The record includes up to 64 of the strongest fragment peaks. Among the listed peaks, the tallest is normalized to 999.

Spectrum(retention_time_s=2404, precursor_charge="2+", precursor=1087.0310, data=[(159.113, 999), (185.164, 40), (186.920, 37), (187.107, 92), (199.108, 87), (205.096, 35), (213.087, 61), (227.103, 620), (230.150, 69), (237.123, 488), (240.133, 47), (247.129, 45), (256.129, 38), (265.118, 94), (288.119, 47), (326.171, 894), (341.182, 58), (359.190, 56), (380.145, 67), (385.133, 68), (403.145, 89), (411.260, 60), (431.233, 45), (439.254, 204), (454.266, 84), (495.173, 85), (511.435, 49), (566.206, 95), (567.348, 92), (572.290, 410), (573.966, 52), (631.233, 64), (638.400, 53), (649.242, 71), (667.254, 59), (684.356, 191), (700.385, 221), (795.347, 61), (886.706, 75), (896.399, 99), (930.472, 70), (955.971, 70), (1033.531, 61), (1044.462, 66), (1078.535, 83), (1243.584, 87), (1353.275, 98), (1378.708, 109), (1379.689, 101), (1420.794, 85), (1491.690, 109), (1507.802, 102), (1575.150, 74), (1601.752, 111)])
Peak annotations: y2 +ID 247.13 | y5 +PEV 572.29 | y6 +K 700.39 | y8 +TE 930.47 | y12 1378.71 | b2 +TY 265.12 | b3 +D 380.15 | b4 +D 495.17 | b5 +A 566.21 | b6 +T 667.25 | b7 +K 795.35 | b8 +T 896.40 | b11 +FTV 1243.58 | b14 +TEK 1601.75 | b6-H2O 649.24 | a2 237.12 | internal DAT 288.12 | internal PEV 326.17 | internal TEK-H2O 341.18 | internal TEK 359.19 | internal DDAT 403.15 | internal PEVI 439.25 | internal KPEV 454.27
Interpretation: TYDDATKTFTVTEKPEVID (almost certain, 99%)
Chemical formula: C96H149N21O36 | Calculated monoisotopic mass: 2172.0474 Da | Precursor mass error: +0.0 ppm | Bond coverage: 11 of 18 | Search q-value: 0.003 | Source protein: Immunoglobulin G-binding protein G (spg, P06654) | Protein positions: 270-288 | Protein's organism: Streptococcus sp. | Precursor neutral mass: 2172.047 Da | Order not fixed by the main ion series: T1-Y2, F9-V11, T12-E13, P15-V17, I18-D19

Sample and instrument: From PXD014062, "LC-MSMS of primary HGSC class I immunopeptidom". Material from Homo sapiens was analysed. Sample conditions: material: ovarian tumor tissue; clinical group: high-grade serous ovarian carcinoma; extract: MHC class I immunoprecipitated peptides (W6/32). Protease digestion: not performed. Analysis was carried out on Q Exactive HF.